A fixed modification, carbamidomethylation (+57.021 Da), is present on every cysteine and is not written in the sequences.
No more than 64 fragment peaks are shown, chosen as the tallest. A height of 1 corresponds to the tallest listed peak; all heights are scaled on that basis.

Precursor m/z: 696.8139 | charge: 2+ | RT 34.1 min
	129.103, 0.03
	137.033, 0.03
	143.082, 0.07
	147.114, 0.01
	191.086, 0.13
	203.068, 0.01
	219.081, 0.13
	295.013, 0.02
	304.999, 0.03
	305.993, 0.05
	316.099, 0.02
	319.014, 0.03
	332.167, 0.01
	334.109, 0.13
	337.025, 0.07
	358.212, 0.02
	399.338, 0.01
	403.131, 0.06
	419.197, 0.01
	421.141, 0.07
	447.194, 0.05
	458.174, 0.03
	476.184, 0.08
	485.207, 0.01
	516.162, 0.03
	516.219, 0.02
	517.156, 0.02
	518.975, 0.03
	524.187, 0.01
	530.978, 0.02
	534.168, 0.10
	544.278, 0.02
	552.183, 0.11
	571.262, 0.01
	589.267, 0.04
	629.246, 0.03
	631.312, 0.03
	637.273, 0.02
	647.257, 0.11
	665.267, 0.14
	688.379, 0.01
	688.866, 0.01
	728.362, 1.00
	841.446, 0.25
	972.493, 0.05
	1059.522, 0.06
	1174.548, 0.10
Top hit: SMDSMLPSGEGGPK [almost certain, 99%]
Modifications: none
Molecular formula: C56H93N15O22S2
Monoisotopic mass: 1391.6061 Da
Precursor mass error: +5.1 ppm
Matched intensity: 80%
Protein: Basic helix-loop-helix ARNT-like protein 1 (BMAL1, O00327)
Precursor neutral mass: 1391.613 Da
Identified fragments:
	129.103, 0.03 (y1-H2O)
	137.033, 0.03 (none)
	143.082, 0.07 (none)
	147.114, 0.01 (y1)
	191.086, 0.13 (a2)
	203.068, 0.01 (int(DS))
	219.081, 0.13 (b2)
	295.013, 0.02 (none)
	304.999, 0.03 (none)
	305.993, 0.05 (none)
	316.099, 0.02 (b3-H2O)
	319.014, 0.03 (none)
	332.167, 0.01 (int(SML))
	334.109, 0.13 (b3)
	337.025, 0.07 (none)
	358.212, 0.02 (y4)
	399.338, 0.01 (none)
	403.131, 0.06 (b4-H2O)
	419.197, 0.01 (none)
	421.141, 0.07 (b4)
	447.194, 0.05 (int(DSML))
	458.174, 0.03 (none)
	476.184, 0.08 (none)
	485.207, 0.01 (none)
	516.162, 0.03 (none)
	516.219, 0.02 (none)
	517.156, 0.02 (none)
	518.975, 0.03 (none)
	524.187, 0.01 (a5)
	530.978, 0.02 (none)
	534.168, 0.10 (b5-H2O)
	544.278, 0.02 (y6)
	552.183, 0.11 (b5)
	571.262, 0.01 (none)
	589.267, 0.04 (none)
	629.246, 0.03 (none)
	631.312, 0.03 (y7)
	637.273, 0.02 (a6)
	647.257, 0.11 (b6-H2O)
	665.267, 0.14 (b6)
	688.379, 0.01 (none)
	688.866, 0.01 (none)
	728.362, 1.00 (y8)
	841.446, 0.25 (y9)
	972.493, 0.05 (y10)
	1059.522, 0.06 (y11)
	1174.548, 0.10 (y12)

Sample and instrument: organism=Homo sapiens. Method used for fragmentation: HCD.